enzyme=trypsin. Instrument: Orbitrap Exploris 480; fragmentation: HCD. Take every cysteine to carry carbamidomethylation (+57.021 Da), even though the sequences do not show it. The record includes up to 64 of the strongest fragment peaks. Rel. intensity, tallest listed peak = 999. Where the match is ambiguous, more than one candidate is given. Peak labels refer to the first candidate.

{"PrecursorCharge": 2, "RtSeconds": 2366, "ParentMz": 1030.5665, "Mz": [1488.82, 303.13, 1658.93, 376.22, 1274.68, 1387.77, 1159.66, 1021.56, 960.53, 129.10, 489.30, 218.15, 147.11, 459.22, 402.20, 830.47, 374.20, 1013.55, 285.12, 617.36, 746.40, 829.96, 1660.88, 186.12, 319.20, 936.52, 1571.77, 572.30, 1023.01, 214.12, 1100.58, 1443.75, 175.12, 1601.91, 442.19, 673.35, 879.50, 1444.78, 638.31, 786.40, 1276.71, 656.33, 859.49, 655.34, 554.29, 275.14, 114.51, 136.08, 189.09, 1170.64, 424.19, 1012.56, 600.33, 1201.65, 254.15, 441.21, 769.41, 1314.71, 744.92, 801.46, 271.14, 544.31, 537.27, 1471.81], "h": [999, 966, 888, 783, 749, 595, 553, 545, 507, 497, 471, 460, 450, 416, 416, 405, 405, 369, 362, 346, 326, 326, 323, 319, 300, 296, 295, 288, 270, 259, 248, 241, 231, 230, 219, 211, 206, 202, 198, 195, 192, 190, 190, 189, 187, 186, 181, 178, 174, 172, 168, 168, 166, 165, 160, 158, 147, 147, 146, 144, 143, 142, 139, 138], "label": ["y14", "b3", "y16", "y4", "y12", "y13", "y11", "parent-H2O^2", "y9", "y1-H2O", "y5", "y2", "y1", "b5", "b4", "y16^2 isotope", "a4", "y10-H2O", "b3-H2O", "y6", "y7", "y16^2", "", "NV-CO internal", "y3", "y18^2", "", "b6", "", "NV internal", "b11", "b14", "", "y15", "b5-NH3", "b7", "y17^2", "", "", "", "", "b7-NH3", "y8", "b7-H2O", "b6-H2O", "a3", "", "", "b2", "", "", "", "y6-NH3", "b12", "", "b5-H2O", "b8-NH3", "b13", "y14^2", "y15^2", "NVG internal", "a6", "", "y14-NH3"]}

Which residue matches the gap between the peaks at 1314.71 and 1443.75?
The gap is 129.04, which matches glutamate (E), residue mass 129.04.

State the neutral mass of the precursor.
(m/z − 1.00728) × 2 = 2059.118 Da.

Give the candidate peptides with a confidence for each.
STNVGLTLDKATLEQLGTAK
Est. probability: 0.99
Other contenders: none in contention

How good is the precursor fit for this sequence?
The m/z should be 1030.5653 in theory, so the error is +1.1 ppm.

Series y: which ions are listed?
y1, y2, y3, y4, y5, y6, y7, y8, y9, y11, y12, y13, y14, y15, y16, y17 and y18.